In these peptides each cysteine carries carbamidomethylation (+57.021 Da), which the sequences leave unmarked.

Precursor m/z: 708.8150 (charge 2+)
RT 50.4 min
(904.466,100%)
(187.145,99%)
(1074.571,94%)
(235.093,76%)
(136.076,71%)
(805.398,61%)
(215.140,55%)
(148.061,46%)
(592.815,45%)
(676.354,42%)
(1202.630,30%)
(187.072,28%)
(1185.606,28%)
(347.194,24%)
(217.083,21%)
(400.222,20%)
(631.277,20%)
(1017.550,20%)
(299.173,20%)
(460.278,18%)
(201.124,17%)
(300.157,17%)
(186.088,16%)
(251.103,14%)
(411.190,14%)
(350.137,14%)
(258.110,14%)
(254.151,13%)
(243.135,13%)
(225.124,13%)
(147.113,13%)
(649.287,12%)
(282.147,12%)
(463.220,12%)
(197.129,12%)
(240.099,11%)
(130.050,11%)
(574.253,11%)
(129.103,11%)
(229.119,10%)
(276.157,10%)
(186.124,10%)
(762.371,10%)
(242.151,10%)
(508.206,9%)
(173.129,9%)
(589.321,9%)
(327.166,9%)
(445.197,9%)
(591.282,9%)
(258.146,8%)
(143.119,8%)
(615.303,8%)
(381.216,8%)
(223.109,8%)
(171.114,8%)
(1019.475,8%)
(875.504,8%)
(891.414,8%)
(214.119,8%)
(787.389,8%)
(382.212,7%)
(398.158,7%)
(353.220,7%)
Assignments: y1-H2O 130.050 | imm Y 136.076 | y1 148.061 | a2 215.140 | y2-H2O 217.083 | b2-H2O 225.124 | y2 235.093 | b2 243.135 | b3-H2O 282.147 | b3 300.157 | internal GEY 350.137 | y3 398.158 | b4-H2O 411.190 | internal LGEY 463.220 | y4-H2O 508.206 | b5-H2O 574.253 | b6-H2O 631.277 | b6 649.287 | b7 762.371 | b8 891.414 | b9 1019.475
Suggested sequence: ELGEYGLEQYSE [0.99]
Molecular formula: C62H89N13O25; Precursor mass error: +4.4 ppm; Share of listed intensity explained: 33%; Backbone bonds with an ion: 8 of 11; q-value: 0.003; Peptide ends: one end was not made by the enzyme; Residues whose order the peaks leave open: E1-L2, E4-G6

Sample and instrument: The sample: organism: Colpophyllia natans; material: coral nubbin (tissue with skeleton). Enzyme: trypsin. The mass spectrometer was Orbitrap Fusion Lumos.